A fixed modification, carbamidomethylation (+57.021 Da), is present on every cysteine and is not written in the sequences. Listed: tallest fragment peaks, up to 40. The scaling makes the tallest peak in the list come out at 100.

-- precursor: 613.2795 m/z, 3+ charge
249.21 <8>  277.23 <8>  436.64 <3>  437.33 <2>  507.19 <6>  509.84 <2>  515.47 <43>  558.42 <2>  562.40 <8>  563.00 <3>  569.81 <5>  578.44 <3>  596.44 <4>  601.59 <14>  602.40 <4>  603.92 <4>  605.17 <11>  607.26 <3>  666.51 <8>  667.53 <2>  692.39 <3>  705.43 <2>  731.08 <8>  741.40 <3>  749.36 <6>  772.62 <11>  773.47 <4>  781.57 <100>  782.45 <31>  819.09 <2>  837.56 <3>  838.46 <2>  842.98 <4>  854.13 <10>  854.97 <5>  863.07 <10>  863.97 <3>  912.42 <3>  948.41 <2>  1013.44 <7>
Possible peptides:
1. LYTETDQDMSQHIEK	0.99
Formula: C77H120N20O30S; Cleavages seen: 7 of 14; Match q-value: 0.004; Observed mass: 1836.817 Da
Fragment annotation:
a2	249.21
b2	277.23
y7++	436.64
b4	507.19
y13-H2O+++	515.47
y9++	558.42
y11++	666.51
y12++	731.08
y6	741.40
y13-H2O++ or b13-H2O++	772.62
y13++	781.57
y14-H2O++	854.13
y14++	863.07
b8-H2O	948.41

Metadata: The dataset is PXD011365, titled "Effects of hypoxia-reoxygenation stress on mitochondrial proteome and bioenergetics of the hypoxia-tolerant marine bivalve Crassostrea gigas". Organism of origin: Magallana gigas. Sample conditions: material: gill mitochondria; extract: phosphoprotein-enriched mitochondrial proteins. Proteolysis was carried out with trypsin. Fragmentation = CID. The fragment scans are low resolution (about ±0.5 m/z).